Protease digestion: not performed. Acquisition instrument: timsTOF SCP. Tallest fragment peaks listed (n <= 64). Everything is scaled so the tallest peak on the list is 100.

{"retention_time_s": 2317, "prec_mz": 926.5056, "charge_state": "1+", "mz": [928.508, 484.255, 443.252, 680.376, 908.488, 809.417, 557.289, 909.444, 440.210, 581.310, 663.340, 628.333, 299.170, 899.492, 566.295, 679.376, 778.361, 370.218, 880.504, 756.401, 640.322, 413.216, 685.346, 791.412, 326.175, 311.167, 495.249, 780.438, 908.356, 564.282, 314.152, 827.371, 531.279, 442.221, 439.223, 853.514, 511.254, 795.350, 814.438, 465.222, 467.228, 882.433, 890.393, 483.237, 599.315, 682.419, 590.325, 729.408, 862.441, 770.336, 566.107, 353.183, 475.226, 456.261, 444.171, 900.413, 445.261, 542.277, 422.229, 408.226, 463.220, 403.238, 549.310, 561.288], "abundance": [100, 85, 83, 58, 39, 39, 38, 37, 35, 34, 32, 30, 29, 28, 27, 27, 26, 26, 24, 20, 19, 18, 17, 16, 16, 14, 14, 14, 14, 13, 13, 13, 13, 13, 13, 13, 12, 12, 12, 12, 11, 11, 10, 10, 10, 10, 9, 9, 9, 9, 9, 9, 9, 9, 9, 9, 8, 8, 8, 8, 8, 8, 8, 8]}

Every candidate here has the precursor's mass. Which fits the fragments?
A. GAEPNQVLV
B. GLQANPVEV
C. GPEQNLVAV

GLQANPVEV, listed as B.

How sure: 0.99
Fragment assignments: 443.25 (y4), 557.29 (y5), 628.33 (y6), 756.40 (y7), 299.17 (b3), 370.22 (b4), 484.26 (b5), 581.31 (b6), 680.38 (b7), 809.42 (b8), 353.18 (b4-NH3), 467.23 (b5-NH3), 564.28 (b6-NH3), 663.34 (b7-NH3), 791.41 (b8-H2O), 456.26 (a5), 908.49 (p-H2O), 314.15 (int(QAN)), 326.18 (int(PVE)), 440.21 (int(NPVE))